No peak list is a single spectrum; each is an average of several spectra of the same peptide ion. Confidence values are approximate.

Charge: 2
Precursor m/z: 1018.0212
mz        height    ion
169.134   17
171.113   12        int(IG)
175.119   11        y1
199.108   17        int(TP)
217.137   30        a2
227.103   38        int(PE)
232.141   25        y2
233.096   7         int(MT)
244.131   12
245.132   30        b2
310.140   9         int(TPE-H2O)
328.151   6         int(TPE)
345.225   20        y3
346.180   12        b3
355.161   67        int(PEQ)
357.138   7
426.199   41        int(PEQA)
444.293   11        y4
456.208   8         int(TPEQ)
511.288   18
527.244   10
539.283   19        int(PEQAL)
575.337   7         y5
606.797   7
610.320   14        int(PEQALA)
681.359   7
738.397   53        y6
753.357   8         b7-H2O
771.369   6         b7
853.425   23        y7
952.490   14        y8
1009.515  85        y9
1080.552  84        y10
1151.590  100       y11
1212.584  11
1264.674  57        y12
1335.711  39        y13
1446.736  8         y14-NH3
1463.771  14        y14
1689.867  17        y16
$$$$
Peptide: IMTPEQALAAGVDYMVIGR
ID confidence: very high
Could also be: none in contention
Elemental formula: C89H147N23O27S2 | Monoisotopic mass: 2034.0278 Da | Explained intensity: 91% | Backbone bonds with an ion: 16 of 18

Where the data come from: Biological source: Escherichia coli. Peptide fragmentation: HCD.